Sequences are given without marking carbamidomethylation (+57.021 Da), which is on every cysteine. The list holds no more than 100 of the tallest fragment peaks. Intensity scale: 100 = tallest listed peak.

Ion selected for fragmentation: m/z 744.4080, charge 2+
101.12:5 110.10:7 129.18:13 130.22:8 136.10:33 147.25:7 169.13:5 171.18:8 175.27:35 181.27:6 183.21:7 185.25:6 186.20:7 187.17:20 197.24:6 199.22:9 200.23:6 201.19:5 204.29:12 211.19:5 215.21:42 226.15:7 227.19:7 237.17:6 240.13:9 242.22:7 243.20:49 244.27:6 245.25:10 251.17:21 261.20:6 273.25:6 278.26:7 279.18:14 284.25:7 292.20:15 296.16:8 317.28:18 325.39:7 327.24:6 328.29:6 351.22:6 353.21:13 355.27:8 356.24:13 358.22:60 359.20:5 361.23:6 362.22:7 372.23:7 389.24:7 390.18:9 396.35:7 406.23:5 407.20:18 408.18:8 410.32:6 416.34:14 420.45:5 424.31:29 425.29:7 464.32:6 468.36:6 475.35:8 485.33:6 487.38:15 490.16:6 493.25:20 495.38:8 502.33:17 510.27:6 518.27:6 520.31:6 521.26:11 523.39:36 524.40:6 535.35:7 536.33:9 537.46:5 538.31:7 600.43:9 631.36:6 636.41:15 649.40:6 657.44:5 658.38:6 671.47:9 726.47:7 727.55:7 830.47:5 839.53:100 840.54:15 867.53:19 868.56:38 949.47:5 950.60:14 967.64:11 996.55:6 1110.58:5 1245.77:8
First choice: IEDYQPAALAVLGK
Estimated probability: 0.99
Other contenders: none found
Mods: none; Chemical formula: C68H110N16O21; Share of listed intensity explained: 42%; Neutral mass: 1486.801 Da
What each peak is:
839.53,y9
358.22,b3
243.20,b2
215.21,a2
136.10,imm. Y
187.17,y2-NH3
493.25,a4
317.28,y3
840.54,y9 isotope
487.38,y5
950.60,y10-NH3
416.34,y4
129.18,y1-H2O
204.29,y2
521.26,b4
967.64,y10
671.47,y7
600.43,y6
1245.77,y12
147.25,y1
186.20,y2-H2O
631.36,b5-H2O
649.40,b5
359.20,b3 isotope

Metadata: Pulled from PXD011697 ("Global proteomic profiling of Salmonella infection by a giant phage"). Sampled organism(s): Salmonella phage SPN3US. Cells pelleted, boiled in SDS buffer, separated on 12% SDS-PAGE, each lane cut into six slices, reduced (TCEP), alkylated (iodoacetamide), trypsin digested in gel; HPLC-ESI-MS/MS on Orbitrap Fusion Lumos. Sample details: material: cells; medium: M9CA medium with glucose. The sample was digested using trypsin. The peptides were measured on Orbitrap Fusion Lumos. The fragment scans are low resolution (about ±0.5 m/z).